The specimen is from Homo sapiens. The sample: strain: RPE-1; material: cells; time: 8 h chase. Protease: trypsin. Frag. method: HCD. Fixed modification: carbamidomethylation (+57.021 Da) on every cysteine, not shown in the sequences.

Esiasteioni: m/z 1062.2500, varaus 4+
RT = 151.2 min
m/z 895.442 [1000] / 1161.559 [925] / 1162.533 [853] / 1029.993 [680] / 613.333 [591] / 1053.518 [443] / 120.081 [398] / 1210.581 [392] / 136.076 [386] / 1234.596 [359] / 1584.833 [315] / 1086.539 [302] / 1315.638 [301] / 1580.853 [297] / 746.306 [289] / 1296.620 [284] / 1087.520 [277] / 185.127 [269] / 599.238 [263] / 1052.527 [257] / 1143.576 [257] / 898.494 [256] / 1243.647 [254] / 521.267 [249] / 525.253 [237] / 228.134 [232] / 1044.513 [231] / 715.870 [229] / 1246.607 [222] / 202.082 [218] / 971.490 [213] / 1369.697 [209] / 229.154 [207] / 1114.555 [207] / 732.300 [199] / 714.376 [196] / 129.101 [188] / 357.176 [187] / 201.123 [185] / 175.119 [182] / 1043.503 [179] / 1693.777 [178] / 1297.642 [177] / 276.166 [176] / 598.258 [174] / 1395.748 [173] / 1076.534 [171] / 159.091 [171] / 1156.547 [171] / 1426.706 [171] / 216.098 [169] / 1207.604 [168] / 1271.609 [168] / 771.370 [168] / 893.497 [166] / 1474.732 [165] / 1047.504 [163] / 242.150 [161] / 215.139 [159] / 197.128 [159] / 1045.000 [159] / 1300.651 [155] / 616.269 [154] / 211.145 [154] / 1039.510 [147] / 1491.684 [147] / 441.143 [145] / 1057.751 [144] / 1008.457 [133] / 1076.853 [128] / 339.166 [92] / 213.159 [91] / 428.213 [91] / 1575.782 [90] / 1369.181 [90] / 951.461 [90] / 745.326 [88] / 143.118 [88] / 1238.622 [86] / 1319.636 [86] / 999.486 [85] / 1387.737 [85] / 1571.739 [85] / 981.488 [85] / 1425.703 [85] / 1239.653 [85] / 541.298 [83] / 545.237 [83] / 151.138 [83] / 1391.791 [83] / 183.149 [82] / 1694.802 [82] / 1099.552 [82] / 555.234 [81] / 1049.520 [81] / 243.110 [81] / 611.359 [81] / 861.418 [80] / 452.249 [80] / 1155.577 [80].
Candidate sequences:
  SNTGGQAFPQCVFDHWQ[+0.9840]ILPGDPFDNSSRPSQVVAETR (leaning)
  SNTGGQAFPQCVFDHWQILPGDPFDNSSRPSQVVAETR picked at isotope +1 (doubtful)
Source protein: Elongation factor 2 (EEF2, P13639)
Protein positions: 802-839
Measured neutral mass: 4244.971 Da
Peak annotations (first sequence): imm(F) (120.081), imm(W) (159.091), y1 (175.119), b2 (202.082), int TGG (216.098), int GGQ (243.110), y2 (276.166), b6 (545.237), b7-H2O (598.258), b7-NH3 (599.238), b7 (616.269), y13(2+) (715.870), b8-H2O (745.326), b8-NH3 (746.306), y16(2+) (895.442), y25(3+) (951.461), y18(2+) (981.488), y19(2+) (1029.993), p-H2O(4+) (1057.751), y20(2+) (1086.539), b21-H2O(2+) (1162.533), y22(2+) (1207.604), y32(3+) (1234.596), y23(2+) (1300.651), y24(2+) (1369.181), y25(2+) (1426.706), y26-NH3(2+) (1491.684), y29(2+) (1693.777)